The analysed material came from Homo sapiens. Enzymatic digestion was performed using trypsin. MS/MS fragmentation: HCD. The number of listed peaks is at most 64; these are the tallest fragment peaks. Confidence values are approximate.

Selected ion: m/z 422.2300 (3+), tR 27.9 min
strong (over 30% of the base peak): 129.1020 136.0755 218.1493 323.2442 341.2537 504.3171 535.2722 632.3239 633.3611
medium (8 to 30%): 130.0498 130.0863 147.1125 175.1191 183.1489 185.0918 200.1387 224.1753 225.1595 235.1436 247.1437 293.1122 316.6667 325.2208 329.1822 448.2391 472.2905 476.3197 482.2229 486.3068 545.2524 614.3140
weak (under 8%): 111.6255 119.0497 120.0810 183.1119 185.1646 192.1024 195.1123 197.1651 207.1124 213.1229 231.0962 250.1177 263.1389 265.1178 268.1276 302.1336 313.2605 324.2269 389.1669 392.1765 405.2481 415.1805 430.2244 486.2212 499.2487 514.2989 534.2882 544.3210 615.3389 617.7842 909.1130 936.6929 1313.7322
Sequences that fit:
- KLVYEPSTQ(deam)AK, 99%
Modified residues: deamidation on Q9
Chemical formula: C57H93N13O19
Calculated monoisotopic mass: 1263.6711 Da
Error: -2.3 ppm
Backbone bonds with an ion: 7 of 10
Protein: RWD domain-containing protein 2A (RWDD2A, Q9UIY3)
Species: Homo sapiens
Residues the ladder does not order: K1-V3, T8-Q9
Labelled peaks: {"136.0755": "Y immonium", "504.3171": "b4", "632.3239": "y6", "129.1020": "y1-H2O", "218.1493": "y2", "535.2722": "y5", "341.2537": "b3", "633.3611": "b5", "323.2442": "b3-H2O", "448.2391": "y4", "614.3140": "y6-H2O", "316.6667": "y6++", "130.0863": "y1-NH3", "147.1125": "y1", "329.1822": "y3-H2O", "235.1436": "VY-CO internal", "476.3197": "a4", "293.1122": "YE internal", "200.1387": "y2-H2O", "486.3068": "b4-H2O", "225.1595": "b2-NH3", "185.0918": "PS internal", "224.1753": "b2-H2O", "265.1178": "YE-CO internal", "415.1805": "EPST internal", "263.1389": "VY internal", "486.2212": "PSTQ(deam)A internal", "324.2269": "b3-NH3", "313.2605": "a3", "302.1336": "TQ(deam)A internal", "231.0962": "TQ(deam) internal", "389.1669": "STQ(deam)A internal", "430.2244": "y4-H2O"}